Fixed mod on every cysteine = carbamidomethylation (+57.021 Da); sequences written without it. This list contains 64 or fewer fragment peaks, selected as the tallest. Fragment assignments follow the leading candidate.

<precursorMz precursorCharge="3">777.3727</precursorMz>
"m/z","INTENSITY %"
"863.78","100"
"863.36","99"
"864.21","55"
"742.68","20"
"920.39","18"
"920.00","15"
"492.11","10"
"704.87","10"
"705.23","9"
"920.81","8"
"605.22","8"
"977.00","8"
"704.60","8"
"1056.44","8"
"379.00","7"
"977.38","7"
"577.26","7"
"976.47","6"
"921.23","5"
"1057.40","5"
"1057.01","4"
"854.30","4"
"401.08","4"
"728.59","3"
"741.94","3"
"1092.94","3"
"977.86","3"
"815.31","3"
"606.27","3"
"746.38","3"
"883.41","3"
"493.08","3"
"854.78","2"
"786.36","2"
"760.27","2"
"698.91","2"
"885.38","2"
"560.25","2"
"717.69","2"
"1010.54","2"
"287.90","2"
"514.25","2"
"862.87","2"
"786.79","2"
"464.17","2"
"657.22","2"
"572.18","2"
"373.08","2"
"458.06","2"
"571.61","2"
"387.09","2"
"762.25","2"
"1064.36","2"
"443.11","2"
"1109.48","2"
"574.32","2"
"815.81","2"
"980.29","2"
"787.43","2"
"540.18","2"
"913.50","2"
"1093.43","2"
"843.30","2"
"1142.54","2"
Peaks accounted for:
- 746.38: y8
- 883.41: y9
- 717.69: y14 2+
- 786.36: y15 2+
- 863.78: y17 2+
- 920.39: y18 2+
- 976.47: y19 2+
- 1056.44: y20 2+
- 704.87: y20 3+
- 379.00: b3
- 492.11: b4
- 605.22: b5
- 577.26: a5
- 493.08: b4 isotope
- 606.27: b5 isotope
Ranking:
#1 FACLIPGHYEAGMHGDVTVAGK | almost certain, 99%
Molecular formula: C103H156N28O30S2 | Intensity explained: 37% | Backbone bonds with an ion: 8 of 21 | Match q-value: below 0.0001 | Measured neutral mass: 2329.096 Da

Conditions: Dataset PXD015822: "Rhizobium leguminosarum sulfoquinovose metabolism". organism=Rhizobium cf. leguminosarum. Digested with trypsin. MS instrument: LTQ Orbitrap Elite | fragmentation: CID. The fragment scans are low resolution (about ±0.5 m/z).